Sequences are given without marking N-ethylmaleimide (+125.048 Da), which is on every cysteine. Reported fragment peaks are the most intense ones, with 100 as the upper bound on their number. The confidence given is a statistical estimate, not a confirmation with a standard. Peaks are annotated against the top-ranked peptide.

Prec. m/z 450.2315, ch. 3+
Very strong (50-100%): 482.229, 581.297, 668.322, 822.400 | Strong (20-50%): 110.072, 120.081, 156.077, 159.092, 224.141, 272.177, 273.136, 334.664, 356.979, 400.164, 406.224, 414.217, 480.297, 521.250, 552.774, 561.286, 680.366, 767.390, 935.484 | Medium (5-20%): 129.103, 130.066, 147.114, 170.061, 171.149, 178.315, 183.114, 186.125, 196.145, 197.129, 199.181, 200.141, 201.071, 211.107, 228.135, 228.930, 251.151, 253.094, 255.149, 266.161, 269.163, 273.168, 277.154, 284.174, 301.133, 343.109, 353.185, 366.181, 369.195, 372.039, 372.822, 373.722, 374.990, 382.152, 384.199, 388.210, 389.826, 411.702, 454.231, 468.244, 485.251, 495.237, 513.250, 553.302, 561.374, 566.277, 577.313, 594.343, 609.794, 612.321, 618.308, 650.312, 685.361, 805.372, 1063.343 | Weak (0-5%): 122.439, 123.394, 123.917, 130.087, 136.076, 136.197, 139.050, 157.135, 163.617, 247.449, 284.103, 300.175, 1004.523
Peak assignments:
y6 822.400
y7 935.484
y4 480.297
y8-NH3(2+) 552.774
b3 414.217
y8(2+) 561.286
imm(H) 110.072
imm(W) 159.092
b2 228.135
y2 284.174
y9-NH3(2+) 609.794
y9(2+) 618.308
y1 147.114
a2 200.141
y7(2+) 468.244
y5 594.343
b2-NH3 211.107
y1-H2O 129.103
y5-NH3 577.313
y6-NH3 805.372
y6(2+) 411.702
y2-H2O 266.161
y1-NH3 130.087
Possible peptides:
#1 INWICNPVHK (0.99)
Monoisotopic mass: 1347.6758 Da
Error: -2.3 ppm
Explained intensity: 29%
Backbone bonds with an ion: 8 of 9
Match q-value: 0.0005
Order taken from the database: P7-V8

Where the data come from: The study's record names Yarrowia lipolytica and Rhodotorula toruloides. Sample details: strain: IFO0880; material: cells; method: label-free data-dependent acquisition, Orbitrap Fusion Lumos. enzyme=trypsin. The technique used to fragment the peptides was HCD.